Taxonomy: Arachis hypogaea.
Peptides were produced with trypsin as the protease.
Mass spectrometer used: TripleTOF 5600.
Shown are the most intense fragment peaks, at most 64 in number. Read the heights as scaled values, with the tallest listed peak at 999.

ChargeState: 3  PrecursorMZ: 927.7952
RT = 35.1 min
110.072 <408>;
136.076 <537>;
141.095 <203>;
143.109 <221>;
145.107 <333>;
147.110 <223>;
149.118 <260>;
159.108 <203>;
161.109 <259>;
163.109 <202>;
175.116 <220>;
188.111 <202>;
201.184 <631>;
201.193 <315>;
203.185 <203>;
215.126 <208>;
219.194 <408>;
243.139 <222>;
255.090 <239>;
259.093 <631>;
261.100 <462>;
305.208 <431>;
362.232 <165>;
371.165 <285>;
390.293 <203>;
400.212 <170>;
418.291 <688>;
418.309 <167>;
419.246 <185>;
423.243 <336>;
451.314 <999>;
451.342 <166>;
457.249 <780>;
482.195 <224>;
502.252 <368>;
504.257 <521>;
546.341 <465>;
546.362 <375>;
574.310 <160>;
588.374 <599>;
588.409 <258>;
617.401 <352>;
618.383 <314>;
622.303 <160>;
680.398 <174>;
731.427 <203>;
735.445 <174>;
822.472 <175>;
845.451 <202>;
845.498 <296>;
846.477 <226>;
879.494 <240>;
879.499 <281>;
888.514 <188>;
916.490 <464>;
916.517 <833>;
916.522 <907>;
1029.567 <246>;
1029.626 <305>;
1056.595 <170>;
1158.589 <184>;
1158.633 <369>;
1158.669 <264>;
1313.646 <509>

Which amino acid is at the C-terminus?
Lysine, i.e. K.

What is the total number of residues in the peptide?
Its length is 19 residues.

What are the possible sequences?
[iTRAQ8plex]-LQANNAIEFYGDFDGSFHK[iTRAQ8plex]
ID confidence: 0.99

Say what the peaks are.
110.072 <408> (immonium H);
136.076 <537> (immonium Y);
141.095 <203> (unassigned);
143.109 <221> (unassigned);
145.107 <333> (unassigned);
147.110 <223> (unassigned);
149.118 <260> (unassigned);
159.108 <203> (unassigned);
161.109 <259> (unassigned);
163.109 <202> (unassigned);
175.116 <220> (unassigned);
188.111 <202> (unassigned);
201.184 <631> (unassigned);
201.193 <315> (unassigned);
203.185 <203> (unassigned);
215.126 <208> (unassigned);
219.194 <408> (unassigned);
243.139 <222> (unassigned);
255.090 <239> (unassigned);
259.093 <631> (unassigned);
261.100 <462> (unassigned);
305.208 <431> (unassigned);
362.232 <165> (unassigned);
371.165 <285> (ANNA internal);
390.293 <203> (unassigned);
400.212 <170> (unassigned);
418.291 <688> (b1);
418.309 <167> (unassigned);
419.246 <185> (unassigned);
423.243 <336> (unassigned);
451.314 <999> (y1);
451.342 <166> (unassigned);
457.249 <780> (unassigned);
482.195 <224> (unassigned);
502.252 <368> (unassigned);
504.257 <521> (unassigned);
546.341 <465> (unassigned);
546.362 <375> (b2);
574.310 <160> (unassigned);
588.374 <599> (y2);
588.409 <258> (unassigned);
617.401 <352> (b3);
618.383 <314> (unassigned);
622.303 <160> (unassigned);
680.398 <174> (unassigned);
731.427 <203> (b4);
735.445 <174> (y3);
822.472 <175> (y4);
845.451 <202> (unassigned);
845.498 <296> (unassigned);
846.477 <226> (unassigned);
879.494 <240> (unassigned);
879.499 <281> (y5);
888.514 <188> (a6);
916.490 <464> (unassigned);
916.517 <833> (b6);
916.522 <907> (unassigned);
1029.567 <246> (unassigned);
1029.626 <305> (unassigned);
1056.595 <170> (unassigned);
1158.589 <184> (unassigned);
1158.633 <369> (b8);
1158.669 <264> (unassigned);
1313.646 <509> (y9)